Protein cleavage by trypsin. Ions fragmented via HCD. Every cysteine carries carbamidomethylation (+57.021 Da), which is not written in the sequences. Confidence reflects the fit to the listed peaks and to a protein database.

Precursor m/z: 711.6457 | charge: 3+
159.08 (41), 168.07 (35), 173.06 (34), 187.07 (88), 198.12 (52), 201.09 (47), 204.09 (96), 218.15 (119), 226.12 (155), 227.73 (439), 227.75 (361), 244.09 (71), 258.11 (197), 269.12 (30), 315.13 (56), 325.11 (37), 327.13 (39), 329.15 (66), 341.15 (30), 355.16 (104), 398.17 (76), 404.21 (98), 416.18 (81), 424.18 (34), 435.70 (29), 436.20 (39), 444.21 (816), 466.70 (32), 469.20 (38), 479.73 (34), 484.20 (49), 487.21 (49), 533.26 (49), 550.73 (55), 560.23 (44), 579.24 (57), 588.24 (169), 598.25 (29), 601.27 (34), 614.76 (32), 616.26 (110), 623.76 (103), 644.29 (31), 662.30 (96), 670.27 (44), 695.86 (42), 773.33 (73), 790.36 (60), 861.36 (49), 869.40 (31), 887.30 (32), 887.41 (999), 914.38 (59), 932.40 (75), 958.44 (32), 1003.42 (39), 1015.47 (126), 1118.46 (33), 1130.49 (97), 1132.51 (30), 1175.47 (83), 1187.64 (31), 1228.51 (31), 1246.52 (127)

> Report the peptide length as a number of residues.
23 residues in total.

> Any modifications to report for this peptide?
No reportable modification.

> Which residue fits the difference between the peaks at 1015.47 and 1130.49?
The two peaks differ by 115.02; this matches aspartate (D), residue mass 115.03.

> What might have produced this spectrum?
AGEASAESTGAADGAPQEEGEAK, 99%

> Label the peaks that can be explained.
int. AS = 159.08; int. DG = 173.06; int. GE = 187.07; int. PQ-CO = 198.12; int. EA = 201.09; y2 = 218.15; int. PQ = 226.12; int. ADG = 244.09; b3 = 258.11; int. GAAD = 315.13; b4 = 329.15; int. DGAP = 341.15; int. PQE = 355.16; b5-H2O = 398.17; y4 = 404.21; b5 = 416.18; y8-NH3++ = 435.70; y8++ = 444.21; b6-H2O = 469.20; y9++ = 479.73; int. PQEE = 484.20; b6 = 487.21; y5 = 533.26; b7-H2O = 598.25; y12++ = 601.27; b7 = 616.26; y6-H2O = 644.29; y6 = 662.30; int. PQEEGE = 670.27; y7-NH3 = 773.33; y7 = 790.36; b10 = 861.36; y8-H2O = 869.40; y8 = 887.41; b11-H2O = 914.38; b11 = 932.40; y9 = 958.44; y10 = 1015.47; b13 = 1118.46; y11 = 1130.49; b14 = 1175.47; b15-H2O = 1228.51; b15 = 1246.52

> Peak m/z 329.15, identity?
m/z 329.15, ion b4, the first 4 residues (AGEA), charge 1+.

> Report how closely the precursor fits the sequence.
Theory gives m/z 711.6453; the error is then +0.5 ppm.

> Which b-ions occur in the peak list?
b3, b4, b5, b6, b7, b10, b11, b13, b14 and b15.